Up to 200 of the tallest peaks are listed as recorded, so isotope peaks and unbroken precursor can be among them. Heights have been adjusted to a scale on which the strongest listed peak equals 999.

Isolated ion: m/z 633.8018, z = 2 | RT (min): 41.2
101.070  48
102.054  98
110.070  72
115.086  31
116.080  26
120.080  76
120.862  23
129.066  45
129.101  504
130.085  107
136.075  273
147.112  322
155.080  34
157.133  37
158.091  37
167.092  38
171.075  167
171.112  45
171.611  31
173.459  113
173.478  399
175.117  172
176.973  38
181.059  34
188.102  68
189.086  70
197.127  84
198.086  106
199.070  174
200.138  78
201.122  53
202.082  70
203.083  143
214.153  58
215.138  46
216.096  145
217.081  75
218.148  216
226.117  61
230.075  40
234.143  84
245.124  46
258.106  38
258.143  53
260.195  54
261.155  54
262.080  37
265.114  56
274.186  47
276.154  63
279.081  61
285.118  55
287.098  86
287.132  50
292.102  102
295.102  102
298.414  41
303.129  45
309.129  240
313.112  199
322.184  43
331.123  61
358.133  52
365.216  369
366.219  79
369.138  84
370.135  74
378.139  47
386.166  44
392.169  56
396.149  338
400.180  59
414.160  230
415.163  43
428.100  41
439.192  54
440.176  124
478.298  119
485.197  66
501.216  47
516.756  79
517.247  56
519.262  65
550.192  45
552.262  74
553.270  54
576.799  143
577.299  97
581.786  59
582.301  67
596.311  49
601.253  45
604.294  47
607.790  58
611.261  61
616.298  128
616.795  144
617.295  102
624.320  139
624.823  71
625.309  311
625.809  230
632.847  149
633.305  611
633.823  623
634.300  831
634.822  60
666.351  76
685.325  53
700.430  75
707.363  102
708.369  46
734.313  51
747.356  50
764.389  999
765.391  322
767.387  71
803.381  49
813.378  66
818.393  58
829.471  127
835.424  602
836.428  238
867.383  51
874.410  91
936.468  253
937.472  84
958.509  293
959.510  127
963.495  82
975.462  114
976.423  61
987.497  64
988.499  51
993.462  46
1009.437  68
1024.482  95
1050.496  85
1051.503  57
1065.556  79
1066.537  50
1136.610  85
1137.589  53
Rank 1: ESNTAGNDIFAK
Match probability: 99%
Alternatives: nothing close
PTMs: none; Elemental formula: C53H83N15O21; Calculated mass: 1265.5888 Da; Precursor error: +0.2 ppm; Explained intensity: 36%; Bond coverage: 9 of 11; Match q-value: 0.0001
Assigned peaks: 102.054 (a1); 120.080 (F immonium); 129.101 (y1-H2O); 130.085 (y1-NH3); 147.112 (y1); 189.086 (a2); 199.070 (b2-H2O); 200.138 (y2-H2O); 201.122 (y2-NH3); 217.081 (b2); 218.148 (y2); 287.098 (int(GND)); 287.132 (int(NTA)); 303.129 (a3); 313.112 (b3-H2O); 331.123 (b3); 358.133 (int(AGND)); 365.216 (y3); 366.219 (y3 iso1); 400.180 (int(GNDI)); 414.160 (b4-H2O); 415.163 (b4-H2O iso1); 478.298 (y4); 485.197 (b5-H2O); 516.756 (y10-H2O++); 517.247 (y10-NH3++); 707.363 (y6); 708.369 (y6 iso1); 747.356 (y7-NH3); 764.389 (y7); 765.391 (y7 iso1); 818.393 (y8-NH3); 835.424 (y8); 836.428 (y8 iso1); 936.468 (y9); 937.472 (y9 iso1)

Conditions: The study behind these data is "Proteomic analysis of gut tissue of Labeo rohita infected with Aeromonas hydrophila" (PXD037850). In terms of species, the sample is from Labeo rohita. Recorded for this sample: material: intestine tissue; treatment: vehicle (PBS injection); time: 48 hours post infection. The peptides come from proteins digested with trypsin. Instrument = Orbitrap Fusion; fragmentation = HCD.